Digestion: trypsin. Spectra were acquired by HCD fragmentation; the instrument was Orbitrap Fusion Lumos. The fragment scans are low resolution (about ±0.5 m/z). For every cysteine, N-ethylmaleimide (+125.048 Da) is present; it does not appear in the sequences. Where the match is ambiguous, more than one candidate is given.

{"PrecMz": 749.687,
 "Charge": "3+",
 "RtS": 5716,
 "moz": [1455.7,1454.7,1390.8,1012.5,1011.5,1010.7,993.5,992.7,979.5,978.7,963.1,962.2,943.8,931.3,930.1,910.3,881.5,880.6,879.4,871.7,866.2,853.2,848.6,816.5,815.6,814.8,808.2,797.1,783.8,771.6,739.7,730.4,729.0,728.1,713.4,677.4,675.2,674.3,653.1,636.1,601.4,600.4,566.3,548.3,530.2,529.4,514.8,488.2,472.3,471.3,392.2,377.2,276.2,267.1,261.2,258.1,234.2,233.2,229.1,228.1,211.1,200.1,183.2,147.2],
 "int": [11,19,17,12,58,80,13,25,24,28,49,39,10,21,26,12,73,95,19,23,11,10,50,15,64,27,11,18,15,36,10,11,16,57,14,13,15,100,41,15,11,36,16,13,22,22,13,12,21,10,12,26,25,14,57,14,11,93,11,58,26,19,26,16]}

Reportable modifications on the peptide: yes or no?
Yes; oxidation on M13.

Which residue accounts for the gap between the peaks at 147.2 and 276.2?
The two peaks differ by 129.0; this matches glutamate (E), residue mass 129.0.

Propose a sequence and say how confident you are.
INPYMSSPCHIEM[+15.9949]ILTEK
How sure: confident
Lower-ranked matches: none in contention

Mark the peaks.
y1 147.2, a2 200.1, b2-17 211.1, b2 228.1, y2-18 258.1, y2 276.2, y3 377.2, b4-17 471.3, y4-18 472.3, b4 488.2, y12^3 514.8, y16^3 674.3, y11^2 728.1, y12^2 771.6, y13^2 814.8, y7 or b14^2 879.4, y14^2 880.6, y15^2 962.2, y8 992.7, y8+i 993.5, y16^2 1010.7, y11 1454.7, y11+i 1455.7